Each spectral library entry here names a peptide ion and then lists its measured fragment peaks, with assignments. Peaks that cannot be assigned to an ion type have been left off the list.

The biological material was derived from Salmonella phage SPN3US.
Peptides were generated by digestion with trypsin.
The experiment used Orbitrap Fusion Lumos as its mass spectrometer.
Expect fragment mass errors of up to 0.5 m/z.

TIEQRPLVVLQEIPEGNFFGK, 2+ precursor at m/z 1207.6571
129.17 | 13% (y1-H2O); 147.12 | 14% (y1); 187.26 | 14% (a2); 204.15 | 26% (y2); 215.10 | 16% (b2)
351.17 | 37% (y3); 498.32 | 25% (y4); 594.36 | 15% (y5-H2O); 612.32 | 14% (y5); 628.36 | 18% (b5)
669.26 | 26% (y6); 895.49 | 100% (y8); 896.44 | 54% (y8 iso1); 1008.67 | 13% (a9 or y9); 1036.62 | 17% (b9)
1037.69 | 12% (b9 iso1)
How sure: almost certain

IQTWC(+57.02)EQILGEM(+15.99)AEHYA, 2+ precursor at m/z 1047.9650
110.08 | 41% (immonium H); 159.16 | 31% (immonium W); 214.21 | 21% (a2); 225.12 | 31% (b2-NH3); 242.15 | 100% (b2)
325.24 | 39% (b3-H2O); 343.22 | 88% (b3); 390.24 | 75% (y3); 501.34 | 26% (a4); 590.35 | 30% (y5)
671.36 | 28% (b5-H2O); 737.21 | 26% (y6); 923.34 | 81% (y8); 924.25 | 26% (y8 iso1); 1036.44 | 56% (y9)
How sure: almost certain